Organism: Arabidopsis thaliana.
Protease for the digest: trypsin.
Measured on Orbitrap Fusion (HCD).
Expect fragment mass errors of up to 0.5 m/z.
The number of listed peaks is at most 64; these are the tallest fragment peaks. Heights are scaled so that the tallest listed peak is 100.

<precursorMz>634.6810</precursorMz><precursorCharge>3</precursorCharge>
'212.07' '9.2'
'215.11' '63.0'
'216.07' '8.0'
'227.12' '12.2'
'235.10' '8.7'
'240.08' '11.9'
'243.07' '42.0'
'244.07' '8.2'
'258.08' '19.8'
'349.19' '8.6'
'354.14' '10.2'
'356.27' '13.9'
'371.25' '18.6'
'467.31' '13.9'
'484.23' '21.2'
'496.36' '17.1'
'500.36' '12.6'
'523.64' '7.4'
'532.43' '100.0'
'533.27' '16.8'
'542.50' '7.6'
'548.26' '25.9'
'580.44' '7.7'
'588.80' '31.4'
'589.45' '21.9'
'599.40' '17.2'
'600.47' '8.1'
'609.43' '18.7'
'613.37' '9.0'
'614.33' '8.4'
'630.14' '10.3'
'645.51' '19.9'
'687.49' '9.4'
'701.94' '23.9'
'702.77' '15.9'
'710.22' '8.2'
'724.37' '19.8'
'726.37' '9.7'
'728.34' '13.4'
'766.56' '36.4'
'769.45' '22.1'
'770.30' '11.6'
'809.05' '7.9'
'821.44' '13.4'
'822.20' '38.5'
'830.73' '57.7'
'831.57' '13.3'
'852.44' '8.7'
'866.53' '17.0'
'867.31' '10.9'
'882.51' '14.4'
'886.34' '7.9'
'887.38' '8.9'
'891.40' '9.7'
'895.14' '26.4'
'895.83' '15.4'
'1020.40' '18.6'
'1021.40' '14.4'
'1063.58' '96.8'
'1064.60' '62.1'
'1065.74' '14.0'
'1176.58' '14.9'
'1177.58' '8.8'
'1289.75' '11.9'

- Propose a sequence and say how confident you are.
    LEQEILLPNKDLFSSR [almost certain]

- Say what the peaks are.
  215.11: a2, 243.07: b2, 349.19: y3, 371.25: b3, 496.36: y4, 500.36: b4, 532.43: y9++, 588.80: y10++, 609.43: y5, 613.37: b5, 645.51: y11++, 701.94: y12++, 724.37: y6, 726.37: b6, 766.56: y13++, 830.73: y14++, 852.44: y7, 895.14: y15++, 1063.58: y9, 1064.60: y9 13C, 1176.58: y10, 1177.58: y10 13C, 1289.75: y11

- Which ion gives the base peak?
  m/z 532.43 is y9++: the last 9 residues (PNKDLFSSR), charge 2+.